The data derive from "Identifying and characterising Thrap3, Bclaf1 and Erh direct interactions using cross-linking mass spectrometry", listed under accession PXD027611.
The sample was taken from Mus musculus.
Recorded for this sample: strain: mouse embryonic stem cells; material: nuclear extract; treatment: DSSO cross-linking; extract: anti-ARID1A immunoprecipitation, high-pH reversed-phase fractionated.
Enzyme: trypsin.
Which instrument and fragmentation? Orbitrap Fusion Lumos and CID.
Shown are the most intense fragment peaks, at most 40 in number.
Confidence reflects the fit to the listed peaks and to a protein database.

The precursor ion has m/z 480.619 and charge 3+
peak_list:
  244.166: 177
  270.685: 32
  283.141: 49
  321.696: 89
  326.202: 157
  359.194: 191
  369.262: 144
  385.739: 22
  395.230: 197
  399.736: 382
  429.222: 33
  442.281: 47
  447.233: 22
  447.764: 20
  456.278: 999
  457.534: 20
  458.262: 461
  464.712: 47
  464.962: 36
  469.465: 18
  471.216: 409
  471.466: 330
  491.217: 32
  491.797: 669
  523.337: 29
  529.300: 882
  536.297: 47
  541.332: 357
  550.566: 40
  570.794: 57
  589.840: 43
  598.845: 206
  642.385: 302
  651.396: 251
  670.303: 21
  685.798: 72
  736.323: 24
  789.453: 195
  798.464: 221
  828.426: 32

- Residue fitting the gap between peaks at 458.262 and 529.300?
  The gap comes to 71.038. The residue that fits is alanine (A), residue mass 71.037.

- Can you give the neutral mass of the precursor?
  Take the m/z, subtract 1.00728, multiply what remains by 3, and you get 1438.835 Da.

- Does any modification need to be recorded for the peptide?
  No modifications to list.

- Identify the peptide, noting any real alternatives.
  1. RIVPGQFLAVDPK - 0.99

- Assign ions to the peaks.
  y2	244.166
y3	359.194
y4	458.262
y5	529.300
y6	642.385
y6^2	321.696
y7	789.453
y7^2	395.230
y10^2	536.297
b3	369.262
b5	523.337
b6	651.396
b6^2	326.202
b7	798.464
b7^2	399.736
b8^2	456.278
b9^2	491.797
b10^2	541.332
b11^2	598.845
b8-NH3^2	447.764
b11-H2O^2	589.840
int PGQ	283.141

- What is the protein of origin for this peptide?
  Splicing factor 3B subunit 3 (Sf3b3, Q921M3), residues 114 to 126.

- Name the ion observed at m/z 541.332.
  Ion b10^2 is the peak at m/z 541.332: the first 10 residues (RIVPGQFLAV), charge 2+.

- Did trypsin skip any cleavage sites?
  Yes; the enzyme missed 1, after R1.

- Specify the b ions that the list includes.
  b3, b5, b6, b7, b8, b9, b10 and b11.